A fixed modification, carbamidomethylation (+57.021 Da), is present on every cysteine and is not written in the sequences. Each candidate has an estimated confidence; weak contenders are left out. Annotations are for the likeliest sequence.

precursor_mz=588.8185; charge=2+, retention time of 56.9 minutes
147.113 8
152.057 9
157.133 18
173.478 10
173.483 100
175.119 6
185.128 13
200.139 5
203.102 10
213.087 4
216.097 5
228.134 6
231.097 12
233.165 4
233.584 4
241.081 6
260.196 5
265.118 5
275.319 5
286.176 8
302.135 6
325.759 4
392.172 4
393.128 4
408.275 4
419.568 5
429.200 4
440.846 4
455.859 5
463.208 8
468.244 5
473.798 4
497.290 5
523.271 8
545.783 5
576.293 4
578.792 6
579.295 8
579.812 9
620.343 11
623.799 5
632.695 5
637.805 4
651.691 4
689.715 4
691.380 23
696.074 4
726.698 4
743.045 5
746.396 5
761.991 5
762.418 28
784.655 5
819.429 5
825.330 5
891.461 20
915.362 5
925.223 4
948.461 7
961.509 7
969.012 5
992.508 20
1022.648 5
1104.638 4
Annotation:
ion	m/z
y1 +K	147.113
y2 +L	260.196
y5 +CTV	620.343
y6 +A	691.380
y7 +A	762.418
y8 +E	891.461
y9 +T	992.508
b2 +LA	185.128
b3 +T	286.176
y10-H2O++	523.271
b5-H2O	468.244
a2	157.133
parent-H2O++	579.812
int ATE	302.135
Putative IDs:
1. LATEAACTVLK - 99%
Modified residues: only the fixed ones
Monoisotopic mass: 1175.6220 Da
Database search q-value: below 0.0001
Protein: CCT-theta (CHLRE_03g168450v5, A8IF08)
Protein's organism: Chlamydomonas reinhardtii

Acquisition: Taxon: Chlamydomonas reinhardtii. Sample conditions: material: soluble secretome of mating gametes; extract: SDS-PAGE gel slice, tryptic digest. Proteins were subjected to digestion with trypsin. Acquisition details: instrument Orbitrap Fusion, fragmentation HCD.